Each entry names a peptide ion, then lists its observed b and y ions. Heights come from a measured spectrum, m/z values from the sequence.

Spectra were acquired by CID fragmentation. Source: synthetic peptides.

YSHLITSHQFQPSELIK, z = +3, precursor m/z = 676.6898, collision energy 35
- (251.103, 96) = b2
- (251.126, 96) = b4++
- (260.197, 18) = y2
- (295.181, 4) = y5++
- (343.708, 11) = y6++
- (358.192, 24) = b6++
- (373.281, 77) = y3
- (388.162, 215) = b3
- (407.737, 15) = y7++
- (470.238, 103) = b8++
- (501.246, 275) = b4
- (502.324, 67) = y4
- (534.267, 377) = b9++
- (545.301, 85) = y9++
- (589.356, 69) = y5
- (607.801, 152) = b10++
- (613.830, 187) = y10++
- (614.330, 233) = b5
- (657.346, 249) = y11++
- (671.831, 4) = b11++
- (686.408, 661) = y6
- (707.870, 352) = y12++
- (715.377, 63) = b6
- (720.357, 12) = b12++
- (764.412, 1000) = y13++
- (802.409, 69) = b7
- (814.467, 252) = y7
- (820.954, 613) = y14++
- (828.394, 149) = b14++
- (884.936, 276) = b15++
- (889.483, 283) = y15++
- (932.999, 42) = y16++
- (939.468, 175) = b8
- (941.478, 128) = b16++
- (961.535, 539) = y8
- (1067.527, 22) = b9
- (1089.594, 89) = y9
- (1214.595, 55) = b10
- (1313.685, 3) = y11
- (1342.654, 51) = b11
- (1414.733, 7) = y12

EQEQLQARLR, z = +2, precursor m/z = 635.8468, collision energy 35
- (258.108, 67) = b2
- (288.203, 82) = y2
- (322.204, 9) = y5++
- (378.746, 29) = y6++
- (387.151, 15) = b3
- (442.775, 593) = y7++
- (444.304, 35) = y3
- (492.249, 4) = b8++
- (507.296, 84) = y8++
- (515.210, 61) = b4
- (515.341, 61) = y4
- (571.325, 1000) = y9++
- (643.400, 31) = y5
- (756.352, 38) = b6
- (756.484, 38) = y6
- (827.389, 5) = b7
- (884.542, 15) = y7
- (983.490, 85) = b8
- (1013.585, 15) = y8
- (1096.575, 157) = b9
- (1141.644, 1) = y9

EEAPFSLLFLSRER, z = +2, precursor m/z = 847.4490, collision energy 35
- (259.092, 4) = b2
- (304.162, 17) = y2
- (330.130, 10) = b3
- (427.182, 17) = b4
- (460.263, 7) = y3
- (517.311, 11) = y8++
- (547.295, 16) = y4
- (560.827, 24) = y9++
- (574.251, 10) = b5
- (634.362, 7) = y10++
- (660.379, 21) = y5
- (661.283, 7) = b6
- (682.888, 175) = y11++
- (695.872, 3) = b12++
- (718.406, 1000) = y12++
- (760.393, 3) = b13++
- (774.367, 107) = b7
- (782.928, 395) = y13++
- (807.447, 34) = y6
- (887.451, 15) = b8
- (920.531, 23) = y7
- (1033.615, 15) = y8
- (1034.519, 13) = b9
- (1120.647, 12) = y9
- (1147.603, 9) = b10
- (1234.635, 11) = b11
- (1267.716, 6) = y10
- (1364.769, 11) = y11
- (1390.737, 29) = b12
- (1435.806, 2) = y12
- (1519.779, 117) = b13

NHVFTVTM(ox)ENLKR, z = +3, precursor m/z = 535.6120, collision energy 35
- (152.111, 1) = y2++
- (175.119, 42) = y1
- (176.092, 7) = b3++
- (252.109, 248) = b2
- (265.674, 17) = y4++
- (300.150, 7) = b5++
- (303.214, 32) = y2
- (330.195, 19) = y5++
- (351.178, 146) = b3
- (400.208, 33) = b7++
- (403.713, 43) = y6++
- (416.298, 25) = y3
- (454.237, 131) = y7++
- (473.726, 24) = b8++
- (498.246, 165) = b4
- (503.771, 122) = y8++
- (554.295, 105) = y9++
- (595.269, 4) = b10++
- (599.294, 22) = b5
- (627.829, 846) = y10++
- (651.811, 14) = b11++
- (659.383, 76) = y5
- (677.363, 1000) = y11++
- (698.362, 33) = b6
- (799.410, 14) = b7
- (806.419, 34) = y6
- (907.467, 48) = y7
- (1006.535, 8) = y8
- (1075.488, 4) = b9
- (1107.583, 8) = y9
- (1302.615, 4) = b11